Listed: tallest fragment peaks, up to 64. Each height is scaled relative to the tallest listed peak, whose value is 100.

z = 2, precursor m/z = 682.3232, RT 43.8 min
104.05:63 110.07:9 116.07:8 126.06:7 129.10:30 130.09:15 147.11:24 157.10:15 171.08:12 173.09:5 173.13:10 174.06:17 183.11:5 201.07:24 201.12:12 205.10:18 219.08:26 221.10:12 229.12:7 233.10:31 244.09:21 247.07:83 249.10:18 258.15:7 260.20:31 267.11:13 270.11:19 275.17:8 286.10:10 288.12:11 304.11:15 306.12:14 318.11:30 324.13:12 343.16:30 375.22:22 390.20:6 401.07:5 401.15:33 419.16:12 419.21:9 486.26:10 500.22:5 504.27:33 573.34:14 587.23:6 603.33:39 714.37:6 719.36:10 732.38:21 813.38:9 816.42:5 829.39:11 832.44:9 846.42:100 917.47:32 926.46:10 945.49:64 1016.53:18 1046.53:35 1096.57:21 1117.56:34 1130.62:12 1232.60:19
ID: MDATVNEVEDLK (very high)
PTMs: none | Precursor mass error: -1.4 ppm | Share of listed intensity explained: 65% | Bond coverage: 11 of 11 | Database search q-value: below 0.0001
Assigned peaks:
104.05 63 imm M
110.07 9 n/a
116.07 8 n/a
126.06 7 n/a
129.10 30 y1-H2O+
130.09 15 y1-NH3+
147.11 24 y1+
157.10 15 n/a
171.08 12 n/a
173.09 5 internal-AT
173.13 10 internal-TV-CO
174.06 17 n/a
183.11 5 internal-TV-H2O
201.07 24 n/a
201.12 12 internal-TV
205.10 18 n/a
219.08 26 a2+
221.10 12 n/a
229.12 7 internal-EV
233.10 31 n/a
244.09 21 internal-NE
247.07 83 b2+
249.10 18 n/a
258.15 7 n/a
260.20 31 y2+
267.11 13 n/a
270.11 19 internal-DAT-H2O
275.17 8 n/a
286.10 10 n/a
288.12 11 internal-DAT
304.11 15 n/a
306.12 14 n/a
318.11 30 b3+
324.13 12 n/a
343.16 30 internal-VNE
375.22 22 y3+
390.20 6 n/a
401.07 5 n/a
401.15 33 b4-H2O+
419.16 12 b4+
419.21 9 n/a
486.26 10 y4-H2O+
500.22 5 b5-H2O+
504.27 33 y4+
573.34 14 n/a
587.23 6 n/a
603.33 39 y5+
714.37 6 y6-H2O+
719.36 10 n/a
732.38 21 y6+
813.38 9 n/a
816.42 5 n/a
829.39 11 y7-NH3+
832.44 9 n/a
846.42 100 y7+
917.47 32 n/a
926.46 10 n/a
945.49 64 y8+
1016.53 18 n/a
1046.53 35 y9+
1096.57 21 n/a
1117.56 34 n/a
1130.62 12 n/a
1232.60 19 y11+
Probable second peptide in the scan: STDLNLESIDQK [z=2] - 275.17 y2+, 304.11 b3+, 390.20 y3+, 719.36 y6+, 832.44 y7+

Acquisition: Sample: Schistosoma mansoni. The sample: material: esophageal fragment; time: adult, 45 days after mouse infection. Protease used: trypsin.